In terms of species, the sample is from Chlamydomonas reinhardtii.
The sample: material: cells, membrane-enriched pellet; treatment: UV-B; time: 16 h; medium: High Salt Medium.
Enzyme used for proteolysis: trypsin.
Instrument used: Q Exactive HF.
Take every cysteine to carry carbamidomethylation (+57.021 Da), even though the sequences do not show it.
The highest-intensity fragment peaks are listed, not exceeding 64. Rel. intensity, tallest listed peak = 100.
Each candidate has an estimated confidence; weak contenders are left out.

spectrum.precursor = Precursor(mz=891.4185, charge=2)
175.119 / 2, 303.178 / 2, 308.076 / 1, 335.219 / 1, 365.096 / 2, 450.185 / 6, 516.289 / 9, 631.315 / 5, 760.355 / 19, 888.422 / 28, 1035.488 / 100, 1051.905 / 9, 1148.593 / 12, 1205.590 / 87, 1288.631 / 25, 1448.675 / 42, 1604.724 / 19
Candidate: IGVCM(ox)GIFQEDNVQR [almost certain]
PTMs: oxidation on M5; Chemical formula: C74H120N22O25S2; Calculated mass: 1780.8236 Da; Precursor error: -0.7 ppm; Intensity explained: 76%; Cleavages seen: 8 of 14; Precursor neutral mass: 1780.822 Da
Ion assignments:
- 175.12: y1
- 303.18: y2
- 516.29: y4
- 631.32: y5
- 760.36: y6
- 888.42: y7
- 1035.49: y8
- 1205.59: y10
- 1288.63: y11-CH4SO
- 308.08: internal-CM(ox)
- 365.10: internal-CM(ox)G